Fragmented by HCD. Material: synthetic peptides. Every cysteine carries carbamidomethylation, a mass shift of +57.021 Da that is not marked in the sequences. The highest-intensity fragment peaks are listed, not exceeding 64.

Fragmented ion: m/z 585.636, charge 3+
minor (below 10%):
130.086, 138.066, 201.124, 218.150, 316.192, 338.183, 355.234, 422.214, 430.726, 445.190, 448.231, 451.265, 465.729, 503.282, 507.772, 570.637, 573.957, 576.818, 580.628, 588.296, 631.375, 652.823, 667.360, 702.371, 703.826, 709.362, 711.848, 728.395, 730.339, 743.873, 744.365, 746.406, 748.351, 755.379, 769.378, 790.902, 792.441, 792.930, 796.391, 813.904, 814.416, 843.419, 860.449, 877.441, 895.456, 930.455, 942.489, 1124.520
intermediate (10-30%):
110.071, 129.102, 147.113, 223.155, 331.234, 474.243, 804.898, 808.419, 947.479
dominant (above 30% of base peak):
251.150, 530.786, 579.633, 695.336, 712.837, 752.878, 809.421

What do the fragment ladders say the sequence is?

At charge 3+, a precursor m/z of 585.636 gives a neutral mass of 1753.886 Da.

y fragments, read from the C-terminus, starting with one water and one proton (19.018):
y1 147.113: +128.095 = K
y2 218.150: +71.037 = A
y3 331.234: +113.084 = L/I
y5 503.282: +172.048 = tentatively D + G, order unknown
y6 631.375: +128.093 = K
y7 746.406: +115.031 = D
y8 860.449: +114.043 = N
y9 947.479: +87.030 = S
Final y -> MH+: 807.41 = residues not identified by this step

Reading the b ions from the N-terminus, with a proton (1.007) as the start:
b2 251.150: +250.143 = tentatively H + L/I, order unknown
b3 338.183: +87.033 = S
b4 451.265: +113.082 = L/I
b6 695.336: +244.071 = tentatively D + E, or M(+15.99) + P, order unknown
b7 808.419: +113.083 = L/I
b8 895.456: +87.037 = S
b10 1124.520: +229.064 = tentatively D + N, order unknown

So far the sequence reads [gap 250.143]SL[gap 244.071]LSNDK[gap 172.048]LAK, with masses in place of the unread parts. Any L could be I.

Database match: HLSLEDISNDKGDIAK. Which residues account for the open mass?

250.143: HL, 250.143 by calculation
244.071: ED, 244.070 by calculation
172.048: GD, 172.048 by calculation
The peptide's calculated mass is 1753.885 Da.

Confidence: 99%
Fragment ions:
  752.878 y14^2
  251.150 b2
  530.786 y10^2
  579.633 precursor-18^3
  695.336 b6
  809.421 y15^2
  712.837 b13^2
  223.155 a2
  147.113 y1
  331.234 y3
  110.071 immonium H
  474.243 y9^2
  808.419 b7
  804.898 b15^2
  947.479 y9
  129.102 y1-18
  709.362 y13^2
  588.296 y11^2
  316.192 y6^2
  860.449 y8
  218.150 y2
  503.282 y5
  652.823 y12^2
  769.378 b14^2
  631.375 y6
  430.726 y8^2
  746.406 y7
  130.086 y1-17
  1124.520 b10
  338.183 b3
  448.231 b8^2
  895.456 b8
  201.124 y2-17
  451.265 b4
  703.826 b13-18^2
  930.455 y9-17
  743.873 y14-18^2
  744.365 y14-17^2
  796.391 b15-17^2
  843.419 y8-17
  465.729 y9-17^2
  445.190 SLED internal
  422.214 y8-17^2
  728.395 y7-18
  877.441 b8-18